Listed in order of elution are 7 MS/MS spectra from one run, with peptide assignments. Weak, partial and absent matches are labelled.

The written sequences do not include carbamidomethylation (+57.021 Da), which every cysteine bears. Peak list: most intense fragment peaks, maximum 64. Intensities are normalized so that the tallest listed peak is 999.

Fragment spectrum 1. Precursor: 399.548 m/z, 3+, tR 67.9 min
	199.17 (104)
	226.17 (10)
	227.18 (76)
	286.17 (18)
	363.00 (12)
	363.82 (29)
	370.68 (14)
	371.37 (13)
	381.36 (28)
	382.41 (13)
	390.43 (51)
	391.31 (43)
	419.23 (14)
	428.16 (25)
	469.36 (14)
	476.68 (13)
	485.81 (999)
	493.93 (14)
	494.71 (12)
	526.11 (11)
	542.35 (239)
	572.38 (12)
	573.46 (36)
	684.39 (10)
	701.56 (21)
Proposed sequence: IIDESGLHFR(+10)
Certainty: 50%
Alternatives: LIDESGLHFR(+10) [50%]
Ions assigned, assuming the first:
	199.17 (104) "a2"
	226.17 (10) "unassigned"
	227.18 (76) "b2"
	286.17 (18) "unassigned"
	363.00 (12) "unassigned"
	363.82 (29) "y6++"
	370.68 (14) "unassigned"
	371.37 (13) "unassigned"
	381.36 (28) "unassigned"
	382.41 (13) "unassigned"
	390.43 (51) "unassigned"
	391.31 (43) "unassigned"
	419.23 (14) "unassigned"
	428.16 (25) "y7++"
	469.36 (14) "unassigned"
	476.68 (13) "unassigned"
	485.81 (999) "y8++"
	493.93 (14) "unassigned"
	494.71 (12) "unassigned"
	526.11 (11) "unassigned"
	542.35 (239) "y9++"
	572.38 (12) "unassigned"
	573.46 (36) "unassigned"
	684.39 (10) "unassigned"
	701.56 (21) "unassigned"

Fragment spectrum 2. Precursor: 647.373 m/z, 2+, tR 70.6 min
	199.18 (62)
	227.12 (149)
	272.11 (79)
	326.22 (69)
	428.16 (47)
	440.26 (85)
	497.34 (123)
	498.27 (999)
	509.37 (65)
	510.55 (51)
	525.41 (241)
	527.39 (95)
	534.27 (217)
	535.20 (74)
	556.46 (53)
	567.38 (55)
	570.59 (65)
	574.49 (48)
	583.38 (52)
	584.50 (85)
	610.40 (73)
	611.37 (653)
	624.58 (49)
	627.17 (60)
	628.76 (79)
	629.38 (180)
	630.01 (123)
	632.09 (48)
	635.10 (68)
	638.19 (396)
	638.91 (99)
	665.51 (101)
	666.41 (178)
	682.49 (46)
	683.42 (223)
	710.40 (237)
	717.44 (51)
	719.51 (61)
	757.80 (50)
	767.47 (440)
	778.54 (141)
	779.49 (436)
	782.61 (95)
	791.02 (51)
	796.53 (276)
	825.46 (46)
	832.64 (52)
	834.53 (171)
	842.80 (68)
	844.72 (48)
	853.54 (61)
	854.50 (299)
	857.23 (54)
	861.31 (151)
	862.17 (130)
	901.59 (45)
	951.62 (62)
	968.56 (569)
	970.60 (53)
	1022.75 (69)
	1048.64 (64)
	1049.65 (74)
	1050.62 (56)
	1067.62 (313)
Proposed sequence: ILVNSGVLPESR(+10)
Certainty: 99%
Modified residues: a heavy SILAC label on R12
Share of listed intensity explained: 71%
From protein: Urease accessory protein UreG (ureG, A6QJD3)
Taxon: Staphylococcus aureus
Ions assigned:
	199.18 (62) "a2"
	227.12 (149) "b2"
	272.11 (79) "y2"
	326.22 (69) "b3"
	428.16 (47) "unassigned"
	440.26 (85) "b4"
	497.34 (123) "unassigned"
	498.27 (999) "y4"
	509.37 (65) "b5-H2O"
	510.55 (51) "unassigned"
	525.41 (241) "y10-H2O++"
	527.39 (95) "b5"
	534.27 (217) "y10++"
	535.20 (74) "unassigned"
	556.46 (53) "a6"
	567.38 (55) "b6-NH3"
	570.59 (65) "unassigned"
	574.49 (48) "unassigned"
	583.38 (52) "unassigned"
	584.50 (85) "b6"
	610.40 (73) "unassigned"
	611.37 (653) "y5"
	624.58 (49) "unassigned"
	627.17 (60) "unassigned"
	628.76 (79) "unassigned"
	629.38 (180) "unassigned"
	630.01 (123) "unassigned"
	632.09 (48) "unassigned"
	635.10 (68) "unassigned"
	638.19 (396) "parent-H2O++"
	638.91 (99) "unassigned"
	665.51 (101) "b7-H2O"
	666.41 (178) "b7-NH3"
	682.49 (46) "unassigned"
	683.42 (223) "b7"
	710.40 (237) "y6"
	717.44 (51) "unassigned"
	719.51 (61) "unassigned"
	757.80 (50) "unassigned"
	767.47 (440) "y7"
	778.54 (141) "b8-H2O"
	779.49 (436) "b8-NH3"
	782.61 (95) "unassigned"
	791.02 (51) "unassigned"
	796.53 (276) "b8"
	825.46 (46) "unassigned"
	832.64 (52) "unassigned"
	834.53 (171) "unassigned"
	842.80 (68) "unassigned"
	844.72 (48) "unassigned"
	853.54 (61) "unassigned"
	854.50 (299) "y8"
	857.23 (54) "unassigned"
	861.31 (151) "unassigned"
	862.17 (130) "unassigned"
	901.59 (45) "unassigned"
	951.62 (62) "unassigned"
	968.56 (569) "y9"
	970.60 (53) "unassigned"
	1022.75 (69) "b10"
	1048.64 (64) "unassigned"
	1049.65 (74) "y10-H2O"
	1050.62 (56) "unassigned"
	1067.62 (313) "y10"

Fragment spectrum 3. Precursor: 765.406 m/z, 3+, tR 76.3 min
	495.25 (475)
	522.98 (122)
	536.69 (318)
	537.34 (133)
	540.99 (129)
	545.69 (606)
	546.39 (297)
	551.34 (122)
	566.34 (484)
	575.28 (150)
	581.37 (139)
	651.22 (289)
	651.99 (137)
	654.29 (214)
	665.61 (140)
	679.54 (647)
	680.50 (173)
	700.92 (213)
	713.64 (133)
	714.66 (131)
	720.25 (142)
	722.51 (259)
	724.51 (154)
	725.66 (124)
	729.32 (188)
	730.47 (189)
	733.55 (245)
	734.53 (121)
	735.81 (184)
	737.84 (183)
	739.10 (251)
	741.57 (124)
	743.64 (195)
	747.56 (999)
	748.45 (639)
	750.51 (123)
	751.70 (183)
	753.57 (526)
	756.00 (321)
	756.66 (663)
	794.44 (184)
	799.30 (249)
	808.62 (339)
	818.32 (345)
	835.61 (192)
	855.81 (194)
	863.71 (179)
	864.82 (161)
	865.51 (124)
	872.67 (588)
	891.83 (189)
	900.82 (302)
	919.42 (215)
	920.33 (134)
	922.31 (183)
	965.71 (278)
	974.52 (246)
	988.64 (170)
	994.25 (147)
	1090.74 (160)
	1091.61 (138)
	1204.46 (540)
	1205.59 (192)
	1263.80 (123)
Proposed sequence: YGSGSVFMK(+8)PAAPGTGVIAGGPVR(+10)
Certainty: 99%
Modified residues: a heavy SILAC label on K9 and a heavy SILAC label on R24
Share of listed intensity explained: 40%
From protein: Small ribosomal subunit protein uS5 (rpsE, A6QJ75)
Taxon: Staphylococcus aureus
Ions assigned:
	495.25 (475) "y5"
	522.98 (122) "unassigned"
	536.69 (318) "unassigned"
	537.34 (133) "unassigned"
	540.99 (129) "unassigned"
	545.69 (606) "y12++"
	546.39 (297) "unassigned"
	551.34 (122) "b6"
	566.34 (484) "y6"
	575.28 (150) "unassigned"
	581.37 (139) "y13++"
	651.22 (289) "unassigned"
	651.99 (137) "unassigned"
	654.29 (214) "unassigned"
	665.61 (140) "y15++"
	679.54 (647) "y7"
	680.50 (173) "y7 13C"
	700.92 (213) "unassigned"
	713.64 (133) "unassigned"
	714.66 (131) "unassigned"
	720.25 (142) "unassigned"
	722.51 (259) "unassigned"
	724.51 (154) "unassigned"
	725.66 (124) "unassigned"
	729.32 (188) "unassigned"
	730.47 (189) "b15++"
	733.55 (245) "y16++"
	734.53 (121) "unassigned"
	735.81 (184) "unassigned"
	737.84 (183) "unassigned"
	739.10 (251) "unassigned"
	741.57 (124) "unassigned"
	743.64 (195) "unassigned"
	747.56 (999) "unassigned"
	748.45 (639) "unassigned"
	750.51 (123) "unassigned"
	751.70 (183) "unassigned"
	753.57 (526) "unassigned"
	756.00 (321) "unassigned"
	756.66 (663) "unassigned"
	794.44 (184) "unassigned"
	799.30 (249) "y17++ or b17-H2O++"
	808.62 (339) "b17++"
	818.32 (345) "unassigned"
	835.61 (192) "y9"
	855.81 (194) "unassigned"
	863.71 (179) "unassigned"
	864.82 (161) "unassigned"
	865.51 (124) "unassigned"
	872.67 (588) "y18++"
	891.83 (189) "unassigned"
	900.82 (302) "b19++"
	919.42 (215) "unassigned"
	920.33 (134) "unassigned"
	922.31 (183) "y19++"
	965.71 (278) "y20++"
	974.52 (246) "unassigned"
	988.64 (170) "unassigned"
	994.25 (147) "y21++"
	1090.74 (160) "y12"
	1091.61 (138) "y12 13C"
	1204.46 (540) "b12"
	1205.59 (192) "b12 13C"
	1263.80 (123) "unassigned"

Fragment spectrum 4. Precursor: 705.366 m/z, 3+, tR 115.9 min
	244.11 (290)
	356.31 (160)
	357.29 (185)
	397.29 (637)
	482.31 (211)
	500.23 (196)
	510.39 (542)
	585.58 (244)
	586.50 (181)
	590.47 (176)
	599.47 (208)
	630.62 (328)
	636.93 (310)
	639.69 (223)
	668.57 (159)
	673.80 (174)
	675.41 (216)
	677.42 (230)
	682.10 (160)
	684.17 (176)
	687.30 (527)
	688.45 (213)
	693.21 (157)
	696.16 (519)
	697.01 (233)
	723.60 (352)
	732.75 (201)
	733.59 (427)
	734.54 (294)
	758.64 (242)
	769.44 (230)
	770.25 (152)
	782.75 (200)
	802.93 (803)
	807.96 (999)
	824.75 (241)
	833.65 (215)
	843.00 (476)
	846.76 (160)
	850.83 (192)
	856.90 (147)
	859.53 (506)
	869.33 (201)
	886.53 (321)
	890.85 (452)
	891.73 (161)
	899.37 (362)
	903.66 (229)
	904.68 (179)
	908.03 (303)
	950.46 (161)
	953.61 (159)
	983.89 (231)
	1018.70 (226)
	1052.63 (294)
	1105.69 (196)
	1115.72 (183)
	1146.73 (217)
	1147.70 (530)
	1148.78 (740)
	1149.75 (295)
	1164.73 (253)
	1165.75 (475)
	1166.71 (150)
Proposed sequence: ADITVVNDTGELYNVINQK(+8)
Certainty: 90%
Modified residues: a heavy SILAC label on K19
Share of listed intensity explained: 34%
From protein: UPF0355 protein SAV0387 (SAV0387, Q99WJ2)
Taxon: Staphylococcus aureus
Ions assigned:
	244.11 (290) "unassigned"
	356.31 (160) "unassigned"
	357.29 (185) "unassigned"
	397.29 (637) "y3"
	482.31 (211) "b5-H2O"
	500.23 (196) "unassigned"
	510.39 (542) "y4"
	585.58 (244) "unassigned"
	586.50 (181) "unassigned"
	590.47 (176) "unassigned"
	599.47 (208) "b6"
	630.62 (328) "unassigned"
	636.93 (310) "unassigned"
	639.69 (223) "unassigned"
	668.57 (159) "unassigned"
	673.80 (174) "unassigned"
	675.41 (216) "unassigned"
	677.42 (230) "unassigned"
	682.10 (160) "unassigned"
	684.17 (176) "unassigned"
	687.30 (527) "b13-H2O++"
	688.45 (213) "unassigned"
	693.21 (157) "unassigned"
	696.16 (519) "b13++"
	697.01 (233) "unassigned"
	723.60 (352) "y6"
	732.75 (201) "unassigned"
	733.59 (427) "unassigned"
	734.54 (294) "unassigned"
	758.64 (242) "y13++"
	769.44 (230) "unassigned"
	770.25 (152) "unassigned"
	782.75 (200) "unassigned"
	802.93 (803) "b15++"
	807.96 (999) "y14++"
	824.75 (241) "unassigned"
	833.65 (215) "unassigned"
	843.00 (476) "unassigned"
	846.76 (160) "unassigned"
	850.83 (192) "unassigned"
	856.90 (147) "unassigned"
	859.53 (506) "b16++"
	869.33 (201) "unassigned"
	886.53 (321) "y7"
	890.85 (452) "unassigned"
	891.73 (161) "unassigned"
	899.37 (362) "unassigned"
	903.66 (229) "unassigned"
	904.68 (179) "unassigned"
	908.03 (303) "y16++"
	950.46 (161) "unassigned"
	953.61 (159) "unassigned"
	983.89 (231) "unassigned"
	1018.70 (226) "unassigned"
	1052.63 (294) "unassigned"
	1105.69 (196) "unassigned"
	1115.72 (183) "b11"
	1146.73 (217) "unassigned"
	1147.70 (530) "unassigned"
	1148.78 (740) "unassigned"
	1149.75 (295) "unassigned"
	1164.73 (253) "unassigned"
	1165.75 (475) "unassigned"
	1166.71 (150) "unassigned"

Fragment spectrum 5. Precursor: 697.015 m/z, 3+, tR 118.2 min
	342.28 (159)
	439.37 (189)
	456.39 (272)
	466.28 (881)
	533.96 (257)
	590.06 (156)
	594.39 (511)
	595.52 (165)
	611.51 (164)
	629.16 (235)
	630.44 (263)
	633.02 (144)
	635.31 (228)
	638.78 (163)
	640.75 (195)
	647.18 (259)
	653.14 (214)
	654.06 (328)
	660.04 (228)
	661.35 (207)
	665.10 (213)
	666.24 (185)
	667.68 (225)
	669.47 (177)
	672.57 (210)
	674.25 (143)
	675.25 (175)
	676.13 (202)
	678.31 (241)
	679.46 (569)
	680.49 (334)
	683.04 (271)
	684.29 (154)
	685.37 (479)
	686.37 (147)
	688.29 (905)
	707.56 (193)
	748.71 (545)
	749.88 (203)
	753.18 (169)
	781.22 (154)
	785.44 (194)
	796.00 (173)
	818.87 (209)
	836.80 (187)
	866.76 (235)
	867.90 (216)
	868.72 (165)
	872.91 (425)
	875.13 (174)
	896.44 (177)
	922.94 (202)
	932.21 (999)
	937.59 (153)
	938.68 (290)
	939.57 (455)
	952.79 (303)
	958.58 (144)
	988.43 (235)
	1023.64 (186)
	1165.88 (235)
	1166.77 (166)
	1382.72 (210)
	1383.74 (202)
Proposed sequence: LLEFYDQNPDFIQPPSR(+10)
Certainty: 99%
Modified residues: a heavy SILAC label on R17
Share of listed intensity explained: 30%
From protein: Methionine--tRNA ligase (metG, P67578)
Taxon: Staphylococcus aureus
Ions assigned:
	342.28 (159) "unassigned"
	439.37 (189) "unassigned"
	456.39 (272) "unassigned"
	466.28 (881) "y4"
	533.96 (257) "y9++"
	590.06 (156) "unassigned"
	594.39 (511) "y5"
	595.52 (165) "y5 13C"
	611.51 (164) "unassigned"
	629.16 (235) "unassigned"
	630.44 (263) "unassigned"
	633.02 (144) "unassigned"
	635.31 (228) "unassigned"
	638.78 (163) "unassigned"
	640.75 (195) "unassigned"
	647.18 (259) "unassigned"
	653.14 (214) "unassigned"
	654.06 (328) "unassigned"
	660.04 (228) "unassigned"
	661.35 (207) "unassigned"
	665.10 (213) "unassigned"
	666.24 (185) "unassigned"
	667.68 (225) "unassigned"
	669.47 (177) "unassigned"
	672.57 (210) "unassigned"
	674.25 (143) "unassigned"
	675.25 (175) "unassigned"
	676.13 (202) "unassigned"
	678.31 (241) "unassigned"
	679.46 (569) "unassigned"
	680.49 (334) "unassigned"
	683.04 (271) "b11-H2O++"
	684.29 (154) "unassigned"
	685.37 (479) "unassigned"
	686.37 (147) "unassigned"
	688.29 (905) "unassigned"
	707.56 (193) "y6"
	748.71 (545) "b12++"
	749.88 (203) "unassigned"
	753.18 (169) "unassigned"
	781.22 (154) "b6"
	785.44 (194) "unassigned"
	796.00 (173) "unassigned"
	818.87 (209) "unassigned"
	836.80 (187) "unassigned"
	866.76 (235) "unassigned"
	867.90 (216) "unassigned"
	868.72 (165) "unassigned"
	872.91 (425) "unassigned"
	875.13 (174) "unassigned"
	896.44 (177) "unassigned"
	922.94 (202) "unassigned"
	932.21 (999) "y15++"
	937.59 (153) "unassigned"
	938.68 (290) "unassigned"
	939.57 (455) "unassigned"
	952.79 (303) "b16++"
	958.58 (144) "unassigned"
	988.43 (235) "y16++"
	1023.64 (186) "b8"
	1165.88 (235) "unassigned"
	1166.77 (166) "unassigned"
	1382.72 (210) "b11"
	1383.74 (202) "b11 13C"

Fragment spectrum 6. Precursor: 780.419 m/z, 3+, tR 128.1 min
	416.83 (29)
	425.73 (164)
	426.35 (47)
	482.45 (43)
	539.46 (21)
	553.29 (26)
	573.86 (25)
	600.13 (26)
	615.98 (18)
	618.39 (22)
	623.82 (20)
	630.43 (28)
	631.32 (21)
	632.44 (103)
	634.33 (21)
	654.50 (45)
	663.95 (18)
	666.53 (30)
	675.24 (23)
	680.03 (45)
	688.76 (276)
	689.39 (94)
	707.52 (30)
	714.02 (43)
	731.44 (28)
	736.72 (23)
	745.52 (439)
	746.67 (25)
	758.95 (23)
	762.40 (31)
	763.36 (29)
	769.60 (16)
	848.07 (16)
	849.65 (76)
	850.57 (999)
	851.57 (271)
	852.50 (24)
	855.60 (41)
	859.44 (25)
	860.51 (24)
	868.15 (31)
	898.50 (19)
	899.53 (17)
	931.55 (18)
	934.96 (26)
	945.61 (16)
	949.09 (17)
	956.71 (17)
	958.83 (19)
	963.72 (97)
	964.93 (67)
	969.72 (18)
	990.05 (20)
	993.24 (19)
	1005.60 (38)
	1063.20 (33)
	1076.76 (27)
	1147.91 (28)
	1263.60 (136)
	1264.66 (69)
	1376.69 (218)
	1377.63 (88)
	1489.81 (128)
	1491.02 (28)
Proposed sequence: IGMTQVFGENGELIPVTVVEAK(+8)
Certainty: 90%
Modified residues: a heavy SILAC label on K22
Share of listed intensity explained: 68%
From protein: Large ribosomal subunit protein uL3 (rplC, A6QJ92)
Taxon: Staphylococcus aureus
Ions assigned:
	416.83 (29) "unassigned"
	425.73 (164) "y8++"
	426.35 (47) "unassigned"
	482.45 (43) "unassigned"
	539.46 (21) "unassigned"
	553.29 (26) "y5"
	573.86 (25) "unassigned"
	600.13 (26) "unassigned"
	615.98 (18) "unassigned"
	618.39 (22) "unassigned"
	623.82 (20) "unassigned"
	630.43 (28) "b6"
	631.32 (21) "unassigned"
	632.44 (103) "unassigned"
	634.33 (21) "unassigned"
	654.50 (45) "y6"
	663.95 (18) "unassigned"
	666.53 (30) "unassigned"
	675.24 (23) "unassigned"
	680.03 (45) "unassigned"
	688.76 (276) "b13++ or y13++"
	689.39 (94) "unassigned"
	707.52 (30) "unassigned"
	714.02 (43) "unassigned"
	731.44 (28) "unassigned"
	736.72 (23) "unassigned"
	745.52 (439) "b14++"
	746.67 (25) "unassigned"
	758.95 (23) "unassigned"
	762.40 (31) "unassigned"
	763.36 (29) "unassigned"
	769.60 (16) "unassigned"
	848.07 (16) "unassigned"
	849.65 (76) "unassigned"
	850.57 (999) "y8"
	851.57 (271) "y8 13C"
	852.50 (24) "unassigned"
	855.60 (41) "y16++"
	859.44 (25) "unassigned"
	860.51 (24) "unassigned"
	868.15 (31) "unassigned"
	898.50 (19) "unassigned"
	899.53 (17) "unassigned"
	931.55 (18) "unassigned"
	934.96 (26) "unassigned"
	945.61 (16) "unassigned"
	949.09 (17) "unassigned"
	956.71 (17) "unassigned"
	958.83 (19) "unassigned"
	963.72 (97) "y9"
	964.93 (67) "unassigned"
	969.72 (18) "unassigned"
	990.05 (20) "unassigned"
	993.24 (19) "unassigned"
	1005.60 (38) "unassigned"
	1063.20 (33) "unassigned"
	1076.76 (27) "y10"
	1147.91 (28) "unassigned"
	1263.60 (136) "b12"
	1264.66 (69) "b12 13C"
	1376.69 (218) "b13"
	1377.63 (88) "b13 13C"
	1489.81 (128) "b14"
	1491.02 (28) "unassigned"

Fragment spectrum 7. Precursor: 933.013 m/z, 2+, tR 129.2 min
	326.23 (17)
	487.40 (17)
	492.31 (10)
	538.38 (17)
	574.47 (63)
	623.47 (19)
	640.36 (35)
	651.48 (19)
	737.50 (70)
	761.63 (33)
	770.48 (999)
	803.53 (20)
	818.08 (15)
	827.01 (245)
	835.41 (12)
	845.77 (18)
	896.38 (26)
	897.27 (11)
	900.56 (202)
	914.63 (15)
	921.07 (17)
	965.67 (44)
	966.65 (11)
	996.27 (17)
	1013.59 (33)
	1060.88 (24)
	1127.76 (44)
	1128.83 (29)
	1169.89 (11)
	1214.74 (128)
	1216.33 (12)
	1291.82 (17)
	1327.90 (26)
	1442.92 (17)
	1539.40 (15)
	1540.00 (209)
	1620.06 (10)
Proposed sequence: VIIPDISNIYYSQLAR
Certainty: 99%
Modified residues: none
Share of listed intensity explained: 86%
From protein: Catabolite control protein A (ccpA, P67655)
Taxon: Staphylococcus aureus
Ions assigned:
	326.23 (17) "unassigned"
	487.40 (17) "y4"
	492.31 (10) "unassigned"
	538.38 (17) "unassigned"
	574.47 (63) "y5"
	623.47 (19) "unassigned"
	640.36 (35) "unassigned"
	651.48 (19) "b6"
	737.50 (70) "y6"
	761.63 (33) "y13-H2O++"
	770.48 (999) "y13++"
	803.53 (20) "unassigned"
	818.08 (15) "unassigned"
	827.01 (245) "y14++"
	835.41 (12) "unassigned"
	845.77 (18) "unassigned"
	896.38 (26) "unassigned"
	897.27 (11) "unassigned"
	900.56 (202) "y7"
	914.63 (15) "unassigned"
	921.07 (17) "unassigned"
	965.67 (44) "b9"
	966.65 (11) "b9 13C"
	996.27 (17) "unassigned"
	1013.59 (33) "y8"
	1060.88 (24) "unassigned"
	1127.76 (44) "y9"
	1128.83 (29) "unassigned"
	1169.89 (11) "unassigned"
	1214.74 (128) "y10"
	1216.33 (12) "unassigned"
	1291.82 (17) "b11"
	1327.90 (26) "y11"
	1442.92 (17) "unassigned"
	1539.40 (15) "unassigned"
	1540.00 (209) "y13"
	1620.06 (10) "b14"

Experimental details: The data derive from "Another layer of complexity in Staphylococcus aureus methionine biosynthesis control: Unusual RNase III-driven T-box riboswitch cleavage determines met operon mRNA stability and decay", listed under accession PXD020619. This sample is of Staphylococcus aureus subsp. aureus str. Newman origin. Digestion of the proteins employed trypsin. Fragmentation was done with CID. Fragment m/z values are accurate only to about 0.5.